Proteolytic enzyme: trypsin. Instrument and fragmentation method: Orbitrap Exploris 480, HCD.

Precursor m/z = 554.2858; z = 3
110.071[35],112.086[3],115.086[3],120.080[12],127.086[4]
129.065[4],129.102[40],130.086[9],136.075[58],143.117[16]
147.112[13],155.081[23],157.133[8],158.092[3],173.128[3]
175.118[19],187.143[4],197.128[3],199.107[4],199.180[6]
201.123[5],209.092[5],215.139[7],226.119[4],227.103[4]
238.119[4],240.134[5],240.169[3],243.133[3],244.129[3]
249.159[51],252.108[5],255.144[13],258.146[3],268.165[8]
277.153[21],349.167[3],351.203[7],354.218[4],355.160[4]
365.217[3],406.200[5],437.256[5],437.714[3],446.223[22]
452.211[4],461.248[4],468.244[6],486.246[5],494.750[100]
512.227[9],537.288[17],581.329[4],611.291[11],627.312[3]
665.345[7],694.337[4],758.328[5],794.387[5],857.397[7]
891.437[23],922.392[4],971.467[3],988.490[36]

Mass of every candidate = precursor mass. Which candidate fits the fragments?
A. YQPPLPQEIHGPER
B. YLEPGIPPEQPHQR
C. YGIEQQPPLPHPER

YLEPGIPPEQPHQR, candidate B.

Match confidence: 99%
Interpreted peaks: 175.118 y1 | 537.288 y4 | 665.345 y5 | 794.387 y6 | 891.437 y7 | 446.223 y7^2+ | 988.490 y8 | 494.750 y8^2+ | 277.153 b2 | 406.200 b3 | 158.092 y1-NH3 | 437.714 y7-NH3^2+ | 971.467 y8-NH3 | 249.159 a2 | 127.086 int. PG-CO | 155.081 int. PG | 199.107 int. EP-CO | 209.092 int. EP-H2O | 215.139 int. LE-CO | 226.119 int. QP | 227.103 int. EP | 243.133 int. LE | 268.165 int. PGI | 355.160 int. PEQ | 365.217 int. PGIP | 452.211 int. PPEQ | 110.071 imm H | 112.086 imm R-NH3 | 136.075 imm Y